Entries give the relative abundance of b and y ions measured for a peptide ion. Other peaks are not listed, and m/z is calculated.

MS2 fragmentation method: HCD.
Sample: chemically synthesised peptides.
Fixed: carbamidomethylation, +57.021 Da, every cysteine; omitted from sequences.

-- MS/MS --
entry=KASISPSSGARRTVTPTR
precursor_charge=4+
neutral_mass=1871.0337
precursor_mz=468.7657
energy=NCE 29
ProductMz	norm. int.	Annotation
175.119	18	y1
200.139	26	b2
287.171	4	b3
373.219	9	y3
400.255	4	b4
430.241	3	y12³⁺
462.592	44	y13³⁺
474.267	5	y4
487.287	9	b5
491.602	108	y14³⁺
529.297	71	y15³⁺
558.308	736	y16³⁺
566.648	7	b17³⁺
573.336	6	y5
581.987	1000	y17³⁺
671.372	3	b7
674.383	8	y6
693.384	18	y13²⁺
736.900	16	y14²⁺

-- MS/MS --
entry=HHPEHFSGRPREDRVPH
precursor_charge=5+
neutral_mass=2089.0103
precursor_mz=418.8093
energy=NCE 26
ProductMz	norm. int.	Annotation
138.066	68	b2²⁺
156.077	725	y1
251.114	105	b4²⁺
253.130	63	y2
254.653	41	y4²⁺
275.125	465	b2
312.167	136	y5²⁺
319.643	120	b5²⁺
393.178	25	b6²⁺
406.887	30	y10³⁺
435.897	122	y11³⁺
454.738	1000	y7²⁺
484.920	587	y12³⁺
489.904	48	b12³⁺
501.220	93	b4
503.265	46	y8²⁺
508.299	49	y4
530.606	676	y13³⁺
573.620	231	y14³⁺
605.971	304	y15³⁺
653.342	26	y11²⁺

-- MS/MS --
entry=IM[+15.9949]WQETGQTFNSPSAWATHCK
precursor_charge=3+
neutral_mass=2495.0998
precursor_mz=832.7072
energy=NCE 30
ProductMz	norm. int.	Annotation
147.113	180	y1
261.127	975	b2
307.143	324	y2
444.202	335	y3
447.206	164	b3
529.248	562	y9²⁺
545.250	406	y4
572.764	176	y10²⁺
575.265	139	b4
616.287	484	y5
704.307	197	b5
753.843	127	y13²⁺
802.366	374	y6
846.383	185	y15²⁺
873.404	202	y7
896.907	168	y16²⁺
960.436	199	y8
961.429	231	y17²⁺
990.435	86	b8
1025.458	86	y18²⁺
1057.488	1000	y9
1091.483	116	b9
1118.497	381	y19²⁺
1144.520	465	y10
1258.563	362	y11
1405.632	203	y12
1506.679	118	y13

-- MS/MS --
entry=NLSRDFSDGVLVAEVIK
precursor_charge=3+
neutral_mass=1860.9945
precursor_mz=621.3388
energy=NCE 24
ProductMz	norm. int.	Annotation
147.113	72	y1
228.134	119	b2
260.197	45	y2
329.710	28	y6²⁺
359.265	30	y3
386.252	253	y7²⁺
410.701	10	b7²⁺
435.787	9	y8²⁺
468.215	50	b8²⁺
488.308	87	y4
496.725	254	b9²⁺
521.811	10	y10²⁺
546.259	257	b10²⁺
559.345	551	y5
586.294	24	b5
602.801	185	b11²⁺
652.336	68	b12²⁺
658.413	861	y6
687.854	17	b13²⁺
733.363	57	b6
752.376	39	b14²⁺
771.497	1000	y7
774.425	23	y14²⁺
801.910	17	b15²⁺
817.941	389	y15²⁺
820.395	51	b7
858.452	9	b16²⁺
870.566	33	y8
874.483	34	y16²⁺
927.587	57	y9
935.422	64	b8
992.443	475	b9
1042.614	28	y10
1091.512	442	b10
1129.646	7	y11
1204.596	60	b11

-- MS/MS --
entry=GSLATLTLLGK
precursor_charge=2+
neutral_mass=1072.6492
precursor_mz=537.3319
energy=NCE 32
ProductMz	norm. int.	Annotation
145.061	92	b2
147.113	299	y1
204.134	276	y2
258.145	267	b3
317.218	265	y3
329.182	112	b4
430.230	27	b5
430.302	128	y4
465.305	25	y9²⁺
531.350	316	y5
644.434	349	y6
745.482	1000	y7
757.445	29	b8
816.519	838	y8
929.603	84	y9

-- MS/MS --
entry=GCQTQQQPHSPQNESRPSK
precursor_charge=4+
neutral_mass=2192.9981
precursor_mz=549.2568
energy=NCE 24
ProductMz	norm. int.	Annotation
218.059	632	b2
346.118	97	b3
455.229	98	y12³⁺
521.767	175	y9²⁺
565.283	131	y10²⁺
616.970	681	y16³⁺
659.656	1000	y17³⁺
682.339	342	y12²⁺
810.398	106	y14²⁺
1491.730	75	y13

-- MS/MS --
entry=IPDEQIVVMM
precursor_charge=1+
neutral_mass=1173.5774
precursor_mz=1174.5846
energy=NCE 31
ProductMz	norm. int.	Annotation
211.144	18	b2
281.099	22	y2
326.171	44	b3
455.214	70	b4
583.272	1000	b5
696.356	451	b6
795.425	337	b7
894.493	133	b8
1025.534	28	b9

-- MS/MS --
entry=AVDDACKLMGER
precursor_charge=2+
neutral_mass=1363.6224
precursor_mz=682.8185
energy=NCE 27
ProductMz	norm. int.	Annotation
171.113	303	b2
175.119	247	y1
286.140	117	b3
361.183	265	y3
401.167	154	b4
447.220	94	y7²⁺
472.204	98	b5
482.739	247	y8²⁺
492.223	434	y4
540.252	531	y9²⁺
597.766	1000	y10²⁺
605.308	448	y5
647.300	346	y11²⁺
733.403	247	y6
873.413	215	b8
893.433	452	y7
964.470	288	y8
1004.454	100	b9
1079.497	191	y9
1194.524	544	y10

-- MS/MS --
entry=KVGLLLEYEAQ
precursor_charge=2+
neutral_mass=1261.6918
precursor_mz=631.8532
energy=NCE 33
ProductMz	norm. int.	Annotation
147.076	1000	y1
218.114	559	y2
228.171	16	b2
285.192	11	b3
347.156	28	y3
377.247	9	b7²⁺
398.276	70	b4
458.779	7	b8²⁺
510.219	34	y4
511.360	110	b5
523.300	7	b9²⁺
558.819	3	b10²⁺
624.444	127	b6
639.262	11	y5
752.346	10	y6
753.487	206	b7
916.550	122	b8
1045.593	191	b9
1116.630	111	b10